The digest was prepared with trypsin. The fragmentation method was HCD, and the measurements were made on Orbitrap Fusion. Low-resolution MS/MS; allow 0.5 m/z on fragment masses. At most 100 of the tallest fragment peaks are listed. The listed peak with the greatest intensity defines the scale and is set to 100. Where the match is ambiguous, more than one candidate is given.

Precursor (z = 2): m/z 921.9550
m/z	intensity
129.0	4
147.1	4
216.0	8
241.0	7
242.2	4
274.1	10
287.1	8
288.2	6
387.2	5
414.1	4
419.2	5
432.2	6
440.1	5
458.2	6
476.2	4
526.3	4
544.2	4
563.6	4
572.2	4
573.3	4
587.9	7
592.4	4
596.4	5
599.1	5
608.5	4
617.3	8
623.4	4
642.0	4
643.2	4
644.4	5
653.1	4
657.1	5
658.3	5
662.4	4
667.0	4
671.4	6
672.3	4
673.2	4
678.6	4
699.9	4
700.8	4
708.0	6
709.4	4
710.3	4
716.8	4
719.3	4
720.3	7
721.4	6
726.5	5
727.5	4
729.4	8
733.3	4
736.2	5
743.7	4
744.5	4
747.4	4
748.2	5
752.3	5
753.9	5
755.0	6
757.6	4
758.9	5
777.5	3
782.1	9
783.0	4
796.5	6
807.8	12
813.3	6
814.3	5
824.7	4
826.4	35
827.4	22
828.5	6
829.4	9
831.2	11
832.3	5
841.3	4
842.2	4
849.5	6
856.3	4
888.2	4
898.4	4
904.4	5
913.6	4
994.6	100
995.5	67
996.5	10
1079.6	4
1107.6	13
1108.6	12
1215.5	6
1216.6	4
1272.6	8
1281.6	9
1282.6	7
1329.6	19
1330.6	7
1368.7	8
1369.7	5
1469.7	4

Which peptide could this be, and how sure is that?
{"SQASTSC(+71.04)LPAPPAESVAR": "90%"}

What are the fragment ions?
b2 at 216.0, b3 at 287.1, y4 at 432.2, b5-NH3 at 458.2, b7-NH3 at 719.3, y7 at 729.4, b7 at 736.2, y8 at 826.4, y8 iso1 at 827.4, b8-H2O at 831.2, b8 at 849.5, y10 at 994.6, y10 iso1 at 995.5, y11 at 1107.6, y12 at 1281.6, y13 at 1368.7, y13 iso1 at 1369.7, y14 at 1469.7

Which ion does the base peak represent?
m/z 994.6, ion y10, the last 10 residues (PAPPAESVAR), charge 1+.

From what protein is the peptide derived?
Amyloid beta precursor protein binding family B member 1 (APBB1, O00213), residues 666 to 683.

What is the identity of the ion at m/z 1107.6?
Assignment for m/z 1107.6: y11, i.e. the last 11 residues (LPAPPAESVAR), charge 1+.

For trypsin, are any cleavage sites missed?
Missed sites: 0.